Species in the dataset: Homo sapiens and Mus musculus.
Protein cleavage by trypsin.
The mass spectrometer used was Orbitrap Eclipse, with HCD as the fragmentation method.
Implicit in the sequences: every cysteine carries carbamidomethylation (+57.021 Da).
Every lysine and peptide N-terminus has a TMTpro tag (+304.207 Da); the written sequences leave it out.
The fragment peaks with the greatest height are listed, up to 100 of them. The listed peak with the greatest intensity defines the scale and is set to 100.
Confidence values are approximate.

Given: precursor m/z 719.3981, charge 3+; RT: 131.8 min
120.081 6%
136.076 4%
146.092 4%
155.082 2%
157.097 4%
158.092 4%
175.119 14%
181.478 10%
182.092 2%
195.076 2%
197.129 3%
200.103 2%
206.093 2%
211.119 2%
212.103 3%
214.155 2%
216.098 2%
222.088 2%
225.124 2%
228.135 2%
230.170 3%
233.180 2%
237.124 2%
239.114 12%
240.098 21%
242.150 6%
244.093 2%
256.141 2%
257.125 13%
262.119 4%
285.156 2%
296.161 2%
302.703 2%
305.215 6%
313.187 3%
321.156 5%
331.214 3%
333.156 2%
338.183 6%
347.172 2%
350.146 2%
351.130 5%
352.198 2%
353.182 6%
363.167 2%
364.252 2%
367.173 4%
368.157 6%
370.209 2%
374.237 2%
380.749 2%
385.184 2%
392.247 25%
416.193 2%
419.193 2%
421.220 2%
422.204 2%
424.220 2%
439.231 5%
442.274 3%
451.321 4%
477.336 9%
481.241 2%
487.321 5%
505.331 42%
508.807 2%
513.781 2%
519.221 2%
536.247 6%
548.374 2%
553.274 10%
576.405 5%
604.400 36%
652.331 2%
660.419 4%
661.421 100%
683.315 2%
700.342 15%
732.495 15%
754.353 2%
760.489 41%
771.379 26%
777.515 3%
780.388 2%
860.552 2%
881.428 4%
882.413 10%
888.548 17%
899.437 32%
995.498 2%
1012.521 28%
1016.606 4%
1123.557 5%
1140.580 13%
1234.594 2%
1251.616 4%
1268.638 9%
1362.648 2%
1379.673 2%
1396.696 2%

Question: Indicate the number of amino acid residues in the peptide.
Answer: 16 residues long.

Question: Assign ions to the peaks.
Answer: y1 = 175.119; y2 = 338.183; y3 = 439.231; y4 = 553.274; y5 = 700.342; y6 = 771.379; y7 = 899.437; y8 = 1012.521; y9 = 1140.580; y10 = 1268.638; y11 = 1396.696; b1 = 392.247; b2 = 505.331; b3 = 604.400; b4 = 661.421; b5 = 760.489; b6 = 888.548; b7 = 1016.606; y1-NH3 = 158.092; y2-NH3 = 321.156; y3-H2O = 421.220; y3-NH3 = 422.204; y4-NH3 = 536.247; y5-NH3 = 683.315; y6-NH3 = 754.353; y7-H2O = 881.428; y7-NH3 = 882.413; y8-NH3 = 995.498; y9-NH3 = 1123.557; y10-NH3 = 1251.616; y11-NH3 = 1379.673; b2-H2O = 487.321; a1 = 364.252; a2 = 477.336; a3 = 576.405; a5 = 732.495; a6 = 860.552; int VG = 157.097; int QA = 200.103; int QL-CO = 214.155; int NT = 216.098; int VQ = 228.135; int QL = 242.150; int QQ = 257.125; int FN = 262.119; int GVQ = 285.156; int LQA = 313.187; int AFN = 333.156; int QAF = 347.172; int FNT = 363.167; int QQL = 370.209; int QQQ = 385.184; Imm-F = 120.081; Imm-Y = 136.076; whole tag = 305.215

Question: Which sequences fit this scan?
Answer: {"SLVGVQQQLQAFNTYR": 0.99}

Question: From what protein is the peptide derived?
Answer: Spectrin beta chain, non-erythrocytic 1 (SPTBN1, Q01082, Homo sapiens), residues 333 to 348; number of other genes with the same peptide: 1.

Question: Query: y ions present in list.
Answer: y1, y2, y3, y4, y5, y6, y7, y8, y9, y10 and y11.

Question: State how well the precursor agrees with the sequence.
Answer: Referenced to the computed m/z of 719.3976, the error is +0.7 ppm.